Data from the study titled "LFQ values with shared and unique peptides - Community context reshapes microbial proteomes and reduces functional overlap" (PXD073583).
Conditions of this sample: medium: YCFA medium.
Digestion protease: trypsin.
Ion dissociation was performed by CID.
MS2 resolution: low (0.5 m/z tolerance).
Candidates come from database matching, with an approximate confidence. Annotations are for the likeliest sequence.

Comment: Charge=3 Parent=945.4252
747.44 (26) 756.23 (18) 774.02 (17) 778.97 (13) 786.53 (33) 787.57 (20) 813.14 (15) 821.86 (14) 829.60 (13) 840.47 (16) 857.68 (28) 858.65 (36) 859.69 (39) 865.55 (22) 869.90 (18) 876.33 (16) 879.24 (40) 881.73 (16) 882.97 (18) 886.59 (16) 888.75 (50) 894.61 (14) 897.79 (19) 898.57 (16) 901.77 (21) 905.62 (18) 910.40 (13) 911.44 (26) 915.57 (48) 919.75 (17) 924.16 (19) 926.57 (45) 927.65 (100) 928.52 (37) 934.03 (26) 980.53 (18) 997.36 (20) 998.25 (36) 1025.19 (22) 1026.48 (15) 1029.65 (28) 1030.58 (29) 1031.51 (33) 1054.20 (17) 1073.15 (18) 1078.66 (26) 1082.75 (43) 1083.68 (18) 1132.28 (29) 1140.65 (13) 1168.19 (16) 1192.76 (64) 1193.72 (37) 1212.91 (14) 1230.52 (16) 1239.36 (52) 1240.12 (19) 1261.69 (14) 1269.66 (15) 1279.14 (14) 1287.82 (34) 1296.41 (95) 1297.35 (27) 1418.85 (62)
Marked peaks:
mz,ion
786.53,y7
787.57,y7 iso1
821.86,b15^2
879.24,b16^2
910.40,b8
915.57,y8
1025.19,b18^2
1078.66,y9
1140.65,b10
1192.76,y10 or y21^2
1239.36,b22^2
1296.41,b23^2
Peptide matches: {"TSDFDSEKETQSSSLNYENSNLNPK": 0.90}
Formula: C117H180N32O50
Intensity explained: 25%
Bonds covered: 8 of 24
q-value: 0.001
Protein's organism: Butyrivibrio fibrisolvens